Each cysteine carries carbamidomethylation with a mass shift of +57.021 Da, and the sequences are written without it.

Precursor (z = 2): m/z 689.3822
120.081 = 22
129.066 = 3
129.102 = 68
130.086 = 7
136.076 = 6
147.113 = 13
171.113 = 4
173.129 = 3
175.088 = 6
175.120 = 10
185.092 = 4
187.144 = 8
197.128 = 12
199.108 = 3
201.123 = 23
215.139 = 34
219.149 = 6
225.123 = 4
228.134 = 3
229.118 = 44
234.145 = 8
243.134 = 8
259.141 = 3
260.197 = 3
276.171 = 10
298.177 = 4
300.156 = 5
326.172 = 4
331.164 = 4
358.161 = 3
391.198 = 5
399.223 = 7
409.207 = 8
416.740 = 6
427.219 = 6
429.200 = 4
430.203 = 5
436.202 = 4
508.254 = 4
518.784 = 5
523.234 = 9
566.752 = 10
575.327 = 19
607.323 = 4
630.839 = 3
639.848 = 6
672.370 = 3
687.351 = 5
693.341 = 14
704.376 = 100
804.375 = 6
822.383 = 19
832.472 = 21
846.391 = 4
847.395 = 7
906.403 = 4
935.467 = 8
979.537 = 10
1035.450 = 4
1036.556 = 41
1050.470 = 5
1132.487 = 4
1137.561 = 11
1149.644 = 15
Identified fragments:
175.120: y1 +R
508.254: y4 +TMT
607.323: y5 +V
704.376: y6 +P
832.472: y7 +K
416.740: y7(2+)
979.537: y8 +F
1036.556: y9 +G
518.784: y9(2+)
1149.644: y10 +I
575.327: y10(2+)
639.848: y11(2+) +E
229.118: b2 +VE
399.223: b4 +IG
259.141: y2-NH3
687.351: y6-NH3
630.839: y11-H2O(2+)
201.123: a2
171.113: internal IG
197.128: internal PV
215.139: internal EI-CO
225.123: internal EI-H2O
243.134: internal EI
276.171: internal FK
298.177: internal PVT
300.156: internal EIG
120.081: immonium F
Possible sequences:
#1 VEIGFKPVTMTR 99%
Mods: none | Share of listed intensity explained: 59% | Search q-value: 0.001 | Termini: one end was not made by the enzyme | Order not shown by the fragments: T9-T11

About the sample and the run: The sample: organism: Metallosphaera javensis; material: whole cells; treatment: none (host monoculture). The proteins had been digested by trypsin. Setup: Orbitrap Exploris 480, HCD.